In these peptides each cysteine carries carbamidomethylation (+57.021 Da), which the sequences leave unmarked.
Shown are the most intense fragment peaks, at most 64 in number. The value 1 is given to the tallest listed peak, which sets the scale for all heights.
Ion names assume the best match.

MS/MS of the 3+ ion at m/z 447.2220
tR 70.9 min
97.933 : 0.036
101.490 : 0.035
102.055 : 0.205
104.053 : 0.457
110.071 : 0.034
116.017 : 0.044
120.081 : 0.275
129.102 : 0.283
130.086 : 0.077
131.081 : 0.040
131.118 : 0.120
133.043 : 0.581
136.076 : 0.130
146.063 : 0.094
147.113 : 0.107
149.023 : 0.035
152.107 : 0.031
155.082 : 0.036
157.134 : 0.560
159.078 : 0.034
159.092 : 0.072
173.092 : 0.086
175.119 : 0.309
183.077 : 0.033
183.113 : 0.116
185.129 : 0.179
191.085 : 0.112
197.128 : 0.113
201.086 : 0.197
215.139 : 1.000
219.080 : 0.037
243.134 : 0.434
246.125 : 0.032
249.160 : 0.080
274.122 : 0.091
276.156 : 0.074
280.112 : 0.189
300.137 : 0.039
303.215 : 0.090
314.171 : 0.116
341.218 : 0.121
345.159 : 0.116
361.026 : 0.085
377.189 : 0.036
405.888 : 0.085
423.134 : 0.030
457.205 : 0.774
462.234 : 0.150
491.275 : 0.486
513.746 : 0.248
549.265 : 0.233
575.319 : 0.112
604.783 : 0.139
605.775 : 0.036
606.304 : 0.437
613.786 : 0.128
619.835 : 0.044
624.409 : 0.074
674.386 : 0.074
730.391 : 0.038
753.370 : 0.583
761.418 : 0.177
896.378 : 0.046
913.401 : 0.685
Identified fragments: 175.119: y1 +R, 303.215: y2 +K, 491.275: y4 +GM, 606.304: y5 +D, 753.370: y6 +F, 377.189: y6(2+), 913.401: y7 +C, 457.205: y7(2+), 513.746: y8(2+) +L, 549.265: y9(2+) +A, 613.786: y10(2+) +E, 243.134: b2 +LE, 314.171: b3 +A, 896.378: y7-17, 604.783: y10-18(2+), 215.139: a2, 157.134: int(AL-28), 173.092: int(EA-28), 183.077: int(EA-18), 185.129: int(AL), 201.086: int(EA), 246.125: int(LC-28), 274.122: int(LC), 345.159: int(ALC), 423.134: int(CFD), 102.055: Imm-E, 104.053: Imm-M, 120.081: Imm-F, 133.043: Imm-C(cam)
Peptide matches:
#1 LEALCFDGMKR 99%
Mods: only the fixed ones | Formula: C57H94N16O17S2 | Error: +1.3 ppm | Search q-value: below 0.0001 | Residues the ladder does not order: G8-M9
Further peaks fit a co-eluting peptide: MSVIWEK, charge 2, m/z 446.73; its peaks: 147.113: y1, 219.080: b2, 276.156: y2, 462.234: y3, 575.319: y4, 674.386: y5, 761.418: y6

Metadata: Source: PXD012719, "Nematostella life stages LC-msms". The analysed material came from Nematostella vectensis. Digestion of the proteins employed trypsin. The mass spectrometer used was Q Exactive, with HCD as the fragmentation method.